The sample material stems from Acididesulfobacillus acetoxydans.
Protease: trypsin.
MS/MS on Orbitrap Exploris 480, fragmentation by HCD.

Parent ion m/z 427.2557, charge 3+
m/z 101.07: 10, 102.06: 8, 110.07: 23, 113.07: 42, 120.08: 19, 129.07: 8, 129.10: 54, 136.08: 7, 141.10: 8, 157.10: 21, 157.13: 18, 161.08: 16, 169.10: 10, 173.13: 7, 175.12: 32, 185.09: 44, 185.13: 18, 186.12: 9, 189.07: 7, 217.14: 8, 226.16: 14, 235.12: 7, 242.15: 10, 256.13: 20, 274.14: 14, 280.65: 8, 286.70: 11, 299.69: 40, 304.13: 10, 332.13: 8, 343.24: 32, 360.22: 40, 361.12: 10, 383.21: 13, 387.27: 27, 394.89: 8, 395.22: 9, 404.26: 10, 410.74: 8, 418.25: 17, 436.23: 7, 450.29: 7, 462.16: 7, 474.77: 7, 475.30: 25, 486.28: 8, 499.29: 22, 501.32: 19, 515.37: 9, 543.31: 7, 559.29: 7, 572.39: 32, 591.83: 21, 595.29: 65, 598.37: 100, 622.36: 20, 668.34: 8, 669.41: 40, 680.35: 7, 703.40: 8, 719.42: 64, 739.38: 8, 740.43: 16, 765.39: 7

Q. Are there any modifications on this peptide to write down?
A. No reportable modification.

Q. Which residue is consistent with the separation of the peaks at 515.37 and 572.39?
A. The gap comes to 57.02. The residue that fits is glycine (G), residue mass 57.02.

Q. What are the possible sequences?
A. RPEPDLGKVLR, 99%

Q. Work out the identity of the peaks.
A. b5 595.29; y6^2 343.24; y5 572.39; y1 175.12; y3 387.27; b3 383.21; y5^2 286.70; y4 515.37; imm. E 102.06; b7 765.39

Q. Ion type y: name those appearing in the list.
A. y1, y3, y4, y5 and y6.

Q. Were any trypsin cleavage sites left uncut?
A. Cleavage did not occur after K8; the total is 1.

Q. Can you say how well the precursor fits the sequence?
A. The deviation from the calculated m/z of 427.2542 is +3.5 ppm.